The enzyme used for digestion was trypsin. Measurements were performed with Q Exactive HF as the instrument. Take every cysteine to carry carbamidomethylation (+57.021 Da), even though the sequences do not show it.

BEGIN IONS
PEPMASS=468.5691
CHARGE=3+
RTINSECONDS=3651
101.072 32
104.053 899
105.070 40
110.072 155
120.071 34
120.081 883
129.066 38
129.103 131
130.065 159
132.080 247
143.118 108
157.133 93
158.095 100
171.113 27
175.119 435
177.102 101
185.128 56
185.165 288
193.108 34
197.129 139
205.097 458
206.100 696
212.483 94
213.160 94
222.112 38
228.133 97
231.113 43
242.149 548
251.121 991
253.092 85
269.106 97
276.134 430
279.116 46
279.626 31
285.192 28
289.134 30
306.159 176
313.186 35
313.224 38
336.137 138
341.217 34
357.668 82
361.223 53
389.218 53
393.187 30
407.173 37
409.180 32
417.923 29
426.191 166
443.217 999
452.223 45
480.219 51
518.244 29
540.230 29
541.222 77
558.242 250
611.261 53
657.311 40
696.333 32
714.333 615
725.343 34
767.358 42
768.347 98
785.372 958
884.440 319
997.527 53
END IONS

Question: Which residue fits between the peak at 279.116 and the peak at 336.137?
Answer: Difference 57.021, in line with glycine (G) (residue mass 57.021).

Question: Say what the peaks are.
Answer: 101.07: internal-GA-CO; 104.05: imm M; 110.07: imm H; 120.08: imm F; 129.07: internal-GA; 143.12: internal-VA-CO; 157.13: internal-AL-CO; 171.11: internal-VA; 175.12: y1; 177.10: internal-FG-CO; 185.13: internal-AL; 185.17: internal-LV-CO; 205.10: internal-FG; 213.16: internal-LV; 222.11: y3^2; 228.13: internal-VAG; 242.15: internal-GAL; 251.12: a2; 253.09: internal-DH; 269.11: internal-HM; 276.13: internal-FGA; 279.12: b2; 279.63: y4^2; 289.13: y2-NH3; 306.16: y2; 336.14: b3; 341.22: internal-GALV; 357.67: y6^2; 389.22: internal-FGAL; 393.19: y7^2; 407.17: b4; 409.18: internal-GVDH; 426.19: y3-NH3; 443.22: y3; 540.23: y4-H2O; 541.22: y4-NH3; 558.24: y4; 657.31: y5; 714.33: y6; 767.36: y7-H2O; 768.35: y7-NH3; 785.37: y7; 884.44: y8; 997.53: y9

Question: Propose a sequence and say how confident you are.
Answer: MFGALVAGVDHMR (99%)

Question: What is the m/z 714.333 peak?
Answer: The peak at m/z 714.333 is the ion y6, which here means the last 6 residues (GVDHMR), charge 1+.

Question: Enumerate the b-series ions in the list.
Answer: b2, b3 and b4.